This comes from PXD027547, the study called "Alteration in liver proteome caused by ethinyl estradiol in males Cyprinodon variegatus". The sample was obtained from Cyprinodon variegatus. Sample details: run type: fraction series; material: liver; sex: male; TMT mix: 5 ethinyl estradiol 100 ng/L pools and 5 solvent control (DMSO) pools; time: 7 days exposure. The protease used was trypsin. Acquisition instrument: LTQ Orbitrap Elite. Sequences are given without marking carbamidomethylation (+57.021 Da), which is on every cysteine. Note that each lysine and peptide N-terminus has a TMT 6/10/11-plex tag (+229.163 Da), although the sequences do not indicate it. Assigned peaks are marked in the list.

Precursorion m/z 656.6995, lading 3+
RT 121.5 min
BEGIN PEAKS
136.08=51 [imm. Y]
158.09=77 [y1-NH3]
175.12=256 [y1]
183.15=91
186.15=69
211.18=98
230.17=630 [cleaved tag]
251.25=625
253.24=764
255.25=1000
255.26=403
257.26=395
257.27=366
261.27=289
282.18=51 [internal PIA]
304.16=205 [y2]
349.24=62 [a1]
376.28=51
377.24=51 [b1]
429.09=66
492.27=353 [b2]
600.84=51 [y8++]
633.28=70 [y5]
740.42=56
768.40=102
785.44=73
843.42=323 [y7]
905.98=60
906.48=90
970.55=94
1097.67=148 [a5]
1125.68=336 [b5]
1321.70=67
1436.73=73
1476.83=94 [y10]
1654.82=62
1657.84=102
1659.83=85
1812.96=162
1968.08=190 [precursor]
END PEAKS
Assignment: FDYLKPIAEEER (prob. 0.99)
Modified residues: only the fixed ones | Mass error: -0.2 ppm | Share of listed intensity explained: 36% | Cleavages seen: 7 of 11 | Source protein: ATP synthase F(0) complex subunit e, mitochondrial (A0A3Q2D0U3) | Protein positions: 30-41